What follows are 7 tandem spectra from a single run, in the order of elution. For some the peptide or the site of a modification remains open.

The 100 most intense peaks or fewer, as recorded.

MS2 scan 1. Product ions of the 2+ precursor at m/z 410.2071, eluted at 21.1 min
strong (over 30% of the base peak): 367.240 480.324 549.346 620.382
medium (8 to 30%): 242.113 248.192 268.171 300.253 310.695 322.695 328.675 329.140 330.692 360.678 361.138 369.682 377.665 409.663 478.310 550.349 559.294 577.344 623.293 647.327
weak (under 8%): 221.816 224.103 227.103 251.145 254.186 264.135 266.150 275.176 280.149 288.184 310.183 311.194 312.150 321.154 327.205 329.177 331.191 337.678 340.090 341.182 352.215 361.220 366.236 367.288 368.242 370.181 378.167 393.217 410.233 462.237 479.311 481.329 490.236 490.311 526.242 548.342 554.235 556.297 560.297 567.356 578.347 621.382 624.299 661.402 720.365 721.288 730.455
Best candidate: TAS[+79.9663]LVSR[+6.0201]
Assignment confidence: confident
PTMs: phosphorylation on S3 and a heavy SILAC label on R7 | Precursor error: +0.2 ppm | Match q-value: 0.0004
Ion assignments:
268.171: y2
367.240: y3
480.324: y4
647.327: y5
340.090: b3
251.145: y2-NH3
549.346: y5-H3PO4
275.176: y5-H3PO4 2+
620.382: y6-H3PO4
310.695: y6-H3PO4 2+
242.113: b3-H3PO4
361.220: p-H3PO4 2+
311.194: y6-H3PO4 2+ M+1
368.242: y3 M+1
481.329: y4 M+1
550.349: y5-H3PO4 M+1
621.382: y6-H3PO4 M+1

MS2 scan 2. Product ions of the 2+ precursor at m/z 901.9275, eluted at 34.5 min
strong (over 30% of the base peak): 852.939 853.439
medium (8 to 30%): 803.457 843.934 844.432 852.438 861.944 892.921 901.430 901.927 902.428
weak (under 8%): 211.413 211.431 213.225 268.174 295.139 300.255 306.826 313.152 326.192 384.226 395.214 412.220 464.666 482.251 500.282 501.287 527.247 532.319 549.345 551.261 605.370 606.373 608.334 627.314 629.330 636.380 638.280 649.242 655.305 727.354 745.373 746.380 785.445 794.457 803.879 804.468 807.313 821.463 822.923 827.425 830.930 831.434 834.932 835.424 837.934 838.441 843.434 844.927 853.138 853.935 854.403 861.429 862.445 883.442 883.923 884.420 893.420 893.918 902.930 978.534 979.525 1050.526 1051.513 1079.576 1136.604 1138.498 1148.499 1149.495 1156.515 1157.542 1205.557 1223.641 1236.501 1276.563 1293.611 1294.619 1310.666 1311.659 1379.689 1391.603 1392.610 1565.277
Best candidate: R[+6.0201]YS[+79.9663]SSGTPSSASPALSR[+6.0201]
Assignment confidence: fairly confident
PTMs: a heavy SILAC label on R1, phosphorylation on S3 and a heavy SILAC label on R17 | Precursor error: +0.3 ppm | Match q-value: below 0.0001
Ion assignments:
268.174: y2
549.345: y5
636.380: y6
978.534: y10
1079.576: y11
1136.604: y12
1223.641: y13
1310.666: y14
326.192: b2
532.319: y5-NH3
1379.689: y15-H3PO4
395.214: b3-H3PO4
482.251: b4-H3PO4
649.242: b5-H2O
727.354: b7-H3PO4
807.313: b7-H2O
1236.501: b12-H2O
852.939: p-H3PO4 2+
892.921: p-H2O 2+
901.927: p 2+
527.247: internal PSSASP
853.439: p-H3PO4 2+ M+1
853.935: p-H3PO4 2+ M+2
893.420: p-H2O 2+ M+1
893.918: p-H2O 2+ M+2
902.428: p 2+ M+1
902.930: p 2+ M+2
1311.659: y14 M+1

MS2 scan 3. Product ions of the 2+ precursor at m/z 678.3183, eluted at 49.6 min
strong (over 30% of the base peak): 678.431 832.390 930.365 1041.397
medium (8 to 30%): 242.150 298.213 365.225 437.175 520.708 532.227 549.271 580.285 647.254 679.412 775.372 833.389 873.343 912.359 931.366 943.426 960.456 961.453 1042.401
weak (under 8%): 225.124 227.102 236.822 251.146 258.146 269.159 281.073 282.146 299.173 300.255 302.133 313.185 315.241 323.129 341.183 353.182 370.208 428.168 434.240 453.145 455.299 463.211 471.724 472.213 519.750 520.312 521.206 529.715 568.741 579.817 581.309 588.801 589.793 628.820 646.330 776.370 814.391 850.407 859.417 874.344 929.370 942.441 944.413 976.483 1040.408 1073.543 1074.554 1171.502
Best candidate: LAIQGPEDS[+79.9663]PSR[+6.0201]
Assignment confidence: fairly confident
PTMs: phosphorylation on S9 and a heavy SILAC label on R12 | Precursor error: -0.4 ppm | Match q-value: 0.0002
Ion assignments:
365.225: y3
532.227: y4
647.254: y5
873.343: y7
437.175: y7 2+
930.365: y8
529.715: y9 2+
1171.502: y10
298.213: b3
251.146: y2-NH3
434.240: y4-H3PO4
549.271: y5-H3PO4
775.372: y7-H3PO4
428.168: y7-H2O 2+
832.390: y8-H3PO4
912.359: y8-H2O
1040.408: y9-H2O
1041.397: y9-NH3
520.708: y9-H2O 2+
227.102: internal PE
242.150: internal IQ
299.173: internal IQG
313.185: internal AIQ
370.208: internal AIQG
521.206: y9-H2O 2+ M+1
776.370: y7-H3PO4 M+1
833.389: y8-H3PO4 M+1
874.344: y7 M+1
931.366: y8 M+1
1042.401: y9-NH3 M+1

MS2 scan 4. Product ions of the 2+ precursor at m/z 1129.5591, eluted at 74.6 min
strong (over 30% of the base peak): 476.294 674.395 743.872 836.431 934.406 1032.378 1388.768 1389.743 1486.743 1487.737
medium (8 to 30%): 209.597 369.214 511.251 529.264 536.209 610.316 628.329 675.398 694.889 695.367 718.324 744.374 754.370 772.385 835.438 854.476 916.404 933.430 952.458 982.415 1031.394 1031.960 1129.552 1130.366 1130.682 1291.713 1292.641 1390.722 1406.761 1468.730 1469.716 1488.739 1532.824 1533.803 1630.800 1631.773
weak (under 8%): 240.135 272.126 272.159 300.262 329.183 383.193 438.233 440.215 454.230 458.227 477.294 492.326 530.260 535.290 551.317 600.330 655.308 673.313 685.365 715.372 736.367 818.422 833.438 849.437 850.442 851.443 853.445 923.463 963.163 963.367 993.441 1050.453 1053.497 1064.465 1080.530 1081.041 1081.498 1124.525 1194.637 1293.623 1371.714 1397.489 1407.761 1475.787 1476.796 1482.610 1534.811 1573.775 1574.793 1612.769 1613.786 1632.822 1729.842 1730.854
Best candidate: GSLAEAVGSPPPAATPT[+79.9663]PTPPTR[+6.0201]
Assignment confidence: fairly confident
Next best: GSLAEAVGSPPPAAT[+79.9663]PTPTPPTR[+6.0201] [doubtful]
PTMs: phosphorylation on T17 and a heavy SILAC label on R23 | Precursor error: -2.2 ppm | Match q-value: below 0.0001
Ion assignments (best match):
476.294: y4
674.395: y6
952.458: y8
1292.641: y12
1486.743: y14
743.872: y14 2+
1573.775: y15
1630.800: y16
329.183: b4
458.227: b5
529.264: b6
628.329: b7
772.385: b9
854.476: y8-H3PO4
1291.713: y13-H3PO4
1388.768: y14-H3PO4
1468.730: y14-H2O
694.889: y14-H3PO4 2+
1475.787: y15-H3PO4
1532.824: y16-H3PO4
1612.769: y16-H2O
240.135: b3-H2O
440.215: b5-H2O
511.251: b6-H2O
610.316: b7-H2O
754.370: b9-H2O
272.126: internal AEA
272.159: internal SLA
438.233: internal PPAAT
535.290: internal PPPAAT
477.294: y4 M+1
675.398: y6 M+1
744.374: y14 2+ M+1
1476.796: y15-H3PO4 M+1
1487.737: y14 M+1
1488.739: y14 M+2

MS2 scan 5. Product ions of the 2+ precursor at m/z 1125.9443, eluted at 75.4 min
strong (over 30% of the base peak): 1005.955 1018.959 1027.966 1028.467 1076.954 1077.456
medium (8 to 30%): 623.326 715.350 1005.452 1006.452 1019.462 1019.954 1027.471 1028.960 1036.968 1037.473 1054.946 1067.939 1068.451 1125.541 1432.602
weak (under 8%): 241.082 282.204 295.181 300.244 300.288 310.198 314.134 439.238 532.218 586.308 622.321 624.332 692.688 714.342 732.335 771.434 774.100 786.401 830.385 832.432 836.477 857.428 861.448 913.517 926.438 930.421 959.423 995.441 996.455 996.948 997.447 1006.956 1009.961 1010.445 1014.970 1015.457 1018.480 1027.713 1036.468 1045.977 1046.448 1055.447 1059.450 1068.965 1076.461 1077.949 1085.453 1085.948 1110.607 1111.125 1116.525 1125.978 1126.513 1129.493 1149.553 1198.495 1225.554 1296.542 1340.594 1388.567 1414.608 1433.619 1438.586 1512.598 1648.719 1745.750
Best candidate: R[+6.0201]FPTDYAS[+79.9663]T[+79.9663]SEDEFGSNR[+6.0201]
Assignment confidence: leaning
Next best: R[+6.0201]FPTDYAS[+79.9663]TS[+79.9663]EDEFGSNR[+6.0201] [doubtful]
Ion assignments (best match):
295.181: y2
439.238: y4
586.308: y5
715.350: y6
830.385: y7
959.423: y8
1046.448: y9
310.198: b2
623.326: b5
786.401: b6
857.428: b7
1129.493: y10-H3PO4
926.438: b8-H3PO4
1438.586: b12-H3PO4
282.204: a2
1076.954: p-H3PO4 2+
314.134: internal PTD
624.332: b5 M+1
1077.456: p-H3PO4 2+ M+1
1077.949: p-H3PO4 2+ M+2

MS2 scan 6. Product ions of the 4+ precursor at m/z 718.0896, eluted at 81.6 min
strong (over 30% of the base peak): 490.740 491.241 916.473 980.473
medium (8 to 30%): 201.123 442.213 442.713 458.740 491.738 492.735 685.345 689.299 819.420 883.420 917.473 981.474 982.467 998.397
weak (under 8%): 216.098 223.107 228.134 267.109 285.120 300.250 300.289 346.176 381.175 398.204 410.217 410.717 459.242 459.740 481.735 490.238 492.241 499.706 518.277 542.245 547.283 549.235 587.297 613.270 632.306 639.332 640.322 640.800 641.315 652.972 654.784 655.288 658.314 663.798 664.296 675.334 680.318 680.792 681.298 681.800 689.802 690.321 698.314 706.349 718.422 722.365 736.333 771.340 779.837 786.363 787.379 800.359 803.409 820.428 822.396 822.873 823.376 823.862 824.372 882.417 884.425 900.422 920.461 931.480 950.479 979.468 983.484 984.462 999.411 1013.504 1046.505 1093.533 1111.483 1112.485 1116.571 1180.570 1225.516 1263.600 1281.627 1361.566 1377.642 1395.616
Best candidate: LSYPPHSVS[+79.9663]PTDINTSLPPM[+15.9949]SSFHR[+6.0201]
Assignment confidence: leaning
Next best: LSYPPHS[+79.9663]VSPTDINTSLPPM[+15.9949]SSFHR[+6.0201] [doubtful]
Ion assignments (best match):
639.332: y5
786.363: y6
883.420: y7
442.213: y7 2+
980.473: y8
490.740: y8 2+
547.283: y9 2+
1180.570: y10
1281.627: y11
641.315: y11 2+
771.340: y20 3+
201.123: b2
1361.566: b12
681.298: b12 2+
722.365: y6-CH4SO
819.420: y7-CH4SO
410.217: y7-CH4SO 2+
916.473: y8-CH4SO
458.740: y8-CH4SO 2+
481.735: y8-H2O 2+
1377.642: y12-H2O
803.409: y14-H2O 2+
346.176: b3-H2O
950.479: b9-H3PO4
1263.600: b12-H3PO4
632.306: b12-H3PO4 2+
216.098: internal NT
228.134: internal IN
410.717: y7-CH4SO 2+ M+1
442.713: y7 2+ M+1
459.242: y8-CH4SO 2+ M+1
459.740: y8-CH4SO 2+ M+2
491.241: y8 2+ M+1
491.738: y8 2+ M+2
492.241: y8 2+ M+3
681.800: b12 2+ M+1
820.428: y7-CH4SO M+1
884.425: y7 M+1
917.473: y8-CH4SO M+1
981.474: y8 M+1

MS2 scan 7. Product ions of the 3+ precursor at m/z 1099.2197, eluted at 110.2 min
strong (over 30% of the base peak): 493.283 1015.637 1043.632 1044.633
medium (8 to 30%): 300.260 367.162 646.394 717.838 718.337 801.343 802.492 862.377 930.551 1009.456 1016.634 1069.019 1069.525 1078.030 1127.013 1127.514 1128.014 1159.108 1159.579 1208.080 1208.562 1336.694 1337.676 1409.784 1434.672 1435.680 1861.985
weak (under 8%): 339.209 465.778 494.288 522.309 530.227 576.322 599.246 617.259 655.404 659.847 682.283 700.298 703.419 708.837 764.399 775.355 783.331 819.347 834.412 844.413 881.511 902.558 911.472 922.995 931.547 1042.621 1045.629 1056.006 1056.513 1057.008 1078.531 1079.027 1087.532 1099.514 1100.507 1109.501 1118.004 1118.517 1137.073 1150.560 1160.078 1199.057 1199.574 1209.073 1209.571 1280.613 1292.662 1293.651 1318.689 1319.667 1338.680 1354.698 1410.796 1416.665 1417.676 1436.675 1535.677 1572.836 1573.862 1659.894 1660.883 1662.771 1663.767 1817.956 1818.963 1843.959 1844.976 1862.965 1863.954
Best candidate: R[+6.0201]VVLGDGVQLPPGDYSTTPGGTLFSTT[+79.9663]PGGTR[+6.0201]
Assignment confidence: fairly confident
Next best: R[+6.0201]VVLGDGVQLPPGDYSTTPGGTLFST[+79.9663]TPGGTR[+6.0201] [doubtful]
PTMs: a heavy SILAC label on R1, phosphorylation on T27 and a heavy SILAC label on R32 | Precursor error: +1.5 ppm
Ion assignments (best match):
339.209: y3
493.283: y5
775.355: y7
862.377: y8
1009.456: y9
1280.613: y12
1434.672: y14
717.838: y14 2+
1127.013: y22 2+
646.394: b6
703.419: b7
802.492: b8
930.551: b9
465.778: b9 2+
1043.632: b10
1409.784: b14
1572.836: b15
1659.894: b16
1861.985: b18
576.322: y6-H3PO4
764.399: y8-H3PO4
911.472: y9-H3PO4
1336.694: y14-H3PO4
1416.665: y14-H2O
708.837: y14-H2O 2+
1078.030: y22-H3PO4 2+
1118.004: y22-H2O 2+
1843.959: b18-H2O
922.995: b18-NH3 2+
902.558: a9
1015.637: a10
367.162: internal PPGD
530.227: internal PPGDY
617.259: internal PPGDYS
494.288: y5 M+1
718.337: y14 2+ M+1
931.547: b9 M+1
1016.634: a10 M+1
1044.633: b10 M+1
1045.629: b10 M+2
1078.531: y22-H3PO4 2+ M+1
1079.027: y22-H3PO4 2+ M+2
1127.514: y22 2+ M+1
1128.014: y22 2+ M+2
1410.796: b14 M+1
1417.676: y14-H2O M+1
1435.680: y14 M+1
1436.675: y14 M+2
1660.883: b16 M+1
1844.976: b18-H2O M+1

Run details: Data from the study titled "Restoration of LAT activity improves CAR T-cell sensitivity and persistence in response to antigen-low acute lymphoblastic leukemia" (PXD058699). Organism of origin: Homo sapiens. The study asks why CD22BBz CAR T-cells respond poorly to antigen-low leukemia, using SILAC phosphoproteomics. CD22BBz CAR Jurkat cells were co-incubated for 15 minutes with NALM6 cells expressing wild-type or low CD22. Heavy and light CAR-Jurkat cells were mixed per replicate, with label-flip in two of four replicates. Sample conditions: strain: Jurkat (CD22BBz CAR clone) co-incubated with NALM6; material: cells; time: 15 min co-incubation; extract: phosphopeptides (TiO2 and Fe-NTA enrichment); fraction: high pH fraction 5. The peptides result from digestion with trypsin. Instrument: Q Exactive HF-X, HCD.